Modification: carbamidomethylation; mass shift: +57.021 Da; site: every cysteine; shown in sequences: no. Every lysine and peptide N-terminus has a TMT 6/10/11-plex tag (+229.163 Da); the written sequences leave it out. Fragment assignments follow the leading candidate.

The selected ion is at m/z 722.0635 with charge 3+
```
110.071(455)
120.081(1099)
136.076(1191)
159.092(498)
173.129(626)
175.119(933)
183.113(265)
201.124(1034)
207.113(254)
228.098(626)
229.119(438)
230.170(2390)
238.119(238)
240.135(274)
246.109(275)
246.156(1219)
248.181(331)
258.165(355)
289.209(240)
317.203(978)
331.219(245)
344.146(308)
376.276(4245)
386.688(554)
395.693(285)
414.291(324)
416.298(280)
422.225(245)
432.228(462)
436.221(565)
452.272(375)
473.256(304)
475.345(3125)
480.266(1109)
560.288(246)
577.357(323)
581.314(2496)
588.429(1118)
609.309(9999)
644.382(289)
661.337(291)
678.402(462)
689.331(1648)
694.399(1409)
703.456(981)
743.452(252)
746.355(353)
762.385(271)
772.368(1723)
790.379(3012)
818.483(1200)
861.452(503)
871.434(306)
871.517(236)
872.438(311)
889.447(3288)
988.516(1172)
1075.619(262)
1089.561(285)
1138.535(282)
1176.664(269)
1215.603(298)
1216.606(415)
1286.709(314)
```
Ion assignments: y1 = 376.276; y2 = 475.345; y3 = 588.429; y4 = 703.456; y5 = 818.483; y8 = 1075.619; y9 = 1176.664; b2 = 473.256; b3 = 560.288; b4 = 689.331; b5 = 790.379; b6 = 889.447; b7 = 988.516; b8 = 1089.561; b5-H2O = 772.368; b6-H2O = 871.434; b10-H2O = 1215.603; a1 = 331.219; a4 = 661.337; a5 = 762.385; a6 = 861.452; internal TV-CO = 173.129; internal TV-H2O = 183.113; internal TV = 201.124; internal TGS-H2O = 228.098; internal LD = 229.119; internal TGS = 246.109; internal LDD = 344.146; tag ion = 230.170; b6-H2O isotope = 872.438; b10-H2O isotope = 1216.606
Top candidate: ENSETVVTGSLDDLVK
Conf.: 99%
Chemical formula: C87[13C]8H160N20[15N]2O34; Calculated monoisotopic mass: 2163.1676 Da; Mass error: +0.5 ppm; Share of listed intensity explained: 52%; Bond coverage: 12 of 15; Protein: Superkiller complex protein 8 (SKIC8, Q9GZS3); Neutral mass: 2163.169 Da; Residues whose order the peaks leave open: E1-N2, G9-L11

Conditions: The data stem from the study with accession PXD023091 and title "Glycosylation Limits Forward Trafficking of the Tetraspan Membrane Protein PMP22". Organism: Homo sapiens. The study asks how N-glycosylation and ER quality control factors limit plasma membrane trafficking of PMP22 and its Charcot-Marie-Tooth disease variants. Myc-tagged wild type, glycosylation-deficient N41Q and unstable L16P PMP22 were expressed in HEK293 cells and co-immunoprecipitated with anti-myc beads; interacting proteins were quantified by TMT 6-plex against mock (untagged) controls. The sample: strain: HEK293; material: cell lysate; treatment: anti-myc co-immunoprecipitation (PMP22 bait); extract: anti-myc immunoprecipitate; method: TMT 6-plex, MudPIT LC-MS/MS. Peptides were produced with trypsin as the protease. The data were collected using HCD fragmentation.